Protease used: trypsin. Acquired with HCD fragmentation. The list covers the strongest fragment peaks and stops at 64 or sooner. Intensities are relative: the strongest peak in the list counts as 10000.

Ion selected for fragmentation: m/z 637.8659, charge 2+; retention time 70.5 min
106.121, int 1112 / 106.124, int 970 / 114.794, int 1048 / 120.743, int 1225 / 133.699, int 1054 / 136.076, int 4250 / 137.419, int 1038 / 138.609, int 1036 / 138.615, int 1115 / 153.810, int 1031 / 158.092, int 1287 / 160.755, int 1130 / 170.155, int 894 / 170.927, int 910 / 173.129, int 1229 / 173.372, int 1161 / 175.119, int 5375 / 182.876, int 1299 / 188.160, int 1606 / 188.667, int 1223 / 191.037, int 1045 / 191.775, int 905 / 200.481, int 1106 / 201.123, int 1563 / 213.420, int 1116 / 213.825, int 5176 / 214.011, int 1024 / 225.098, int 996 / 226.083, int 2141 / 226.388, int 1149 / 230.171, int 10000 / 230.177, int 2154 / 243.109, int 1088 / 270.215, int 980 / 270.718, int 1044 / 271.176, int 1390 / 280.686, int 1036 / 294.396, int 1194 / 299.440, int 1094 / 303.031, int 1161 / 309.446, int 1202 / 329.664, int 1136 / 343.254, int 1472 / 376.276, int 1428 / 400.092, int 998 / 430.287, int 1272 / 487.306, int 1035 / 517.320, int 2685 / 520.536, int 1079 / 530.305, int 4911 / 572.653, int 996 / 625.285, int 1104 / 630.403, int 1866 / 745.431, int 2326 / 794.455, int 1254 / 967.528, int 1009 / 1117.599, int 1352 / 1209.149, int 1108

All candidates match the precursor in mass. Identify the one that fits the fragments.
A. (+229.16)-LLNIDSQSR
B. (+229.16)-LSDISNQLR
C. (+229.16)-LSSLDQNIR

Candidate C. The matched b and y ions number 2 for A, 5 for B and 7 for C.

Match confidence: 99%
Fragment ions: y1-NH3 158.092, y1 175.119, intact tag 230.171, y2-NH3 271.176, b1 343.254, b2 430.287, b3 517.320, y4 530.305, b4 630.403, b5 745.431